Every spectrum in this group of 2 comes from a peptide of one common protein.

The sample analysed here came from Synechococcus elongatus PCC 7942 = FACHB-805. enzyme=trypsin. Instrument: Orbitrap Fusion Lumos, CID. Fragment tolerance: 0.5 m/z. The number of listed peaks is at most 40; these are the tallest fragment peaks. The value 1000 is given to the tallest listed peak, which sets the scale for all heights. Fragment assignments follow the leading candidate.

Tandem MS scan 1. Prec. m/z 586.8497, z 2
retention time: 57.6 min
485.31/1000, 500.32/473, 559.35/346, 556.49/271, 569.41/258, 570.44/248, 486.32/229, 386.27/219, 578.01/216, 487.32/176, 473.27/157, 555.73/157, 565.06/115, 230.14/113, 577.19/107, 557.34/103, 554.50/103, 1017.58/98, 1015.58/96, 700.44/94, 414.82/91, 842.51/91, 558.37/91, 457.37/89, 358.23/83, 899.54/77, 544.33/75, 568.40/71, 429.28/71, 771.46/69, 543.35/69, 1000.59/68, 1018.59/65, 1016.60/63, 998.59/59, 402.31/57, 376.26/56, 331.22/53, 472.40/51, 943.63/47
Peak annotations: y9++ at 386.27, y10+ +A at 842.51, b1+ +[TMT6plex]-T at 331.22, b9+ at 899.54, b10+ +V at 998.59, b4-H2O+ at 568.40, b3+ or y5+ at 473.27, b4-NH3+ or y7-H2O+ at 569.41, y8+ or b6+ at 700.44, precursor-H2O++ at 578.01
ID: [TMT6plex]-TAALGGAGAVR, probability 99%

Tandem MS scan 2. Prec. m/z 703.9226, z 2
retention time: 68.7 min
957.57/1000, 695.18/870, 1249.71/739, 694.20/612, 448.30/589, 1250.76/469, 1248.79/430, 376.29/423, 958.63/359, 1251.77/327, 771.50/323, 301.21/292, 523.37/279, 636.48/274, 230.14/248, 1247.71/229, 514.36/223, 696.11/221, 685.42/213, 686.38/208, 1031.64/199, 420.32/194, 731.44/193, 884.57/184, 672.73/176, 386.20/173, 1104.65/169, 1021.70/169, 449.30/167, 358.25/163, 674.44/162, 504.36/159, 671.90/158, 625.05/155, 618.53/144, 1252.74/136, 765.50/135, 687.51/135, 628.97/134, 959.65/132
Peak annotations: y1+ +K[TMT6plex] at 376.29, y2+ +F at 523.37, y3+ +L at 636.48, y4+ +E at 765.50, y6+ +QQ at 1021.70, b2+ +[TMT6plex]-GV at 386.20, b3+ +Q at 514.36, b5+ +QE at 771.50, b6+ +L at 884.57, b7+ +F at 1031.64, y3-H2O+ at 618.53, a2+ or y1-H2O+ at 358.25, precursor-H2O++ at 695.18
ID: [TMT6plex]-GVQQELFK[TMT6plex], probability 99%

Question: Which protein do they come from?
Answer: Phycobiliprotein ApcE (apcE, P28035, Synechococcus sp.).

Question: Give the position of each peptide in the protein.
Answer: TAALGGAGAVR (127-137), GVQQELFK (418-425).

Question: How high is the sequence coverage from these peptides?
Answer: In residues: 19 of 705, or 3%.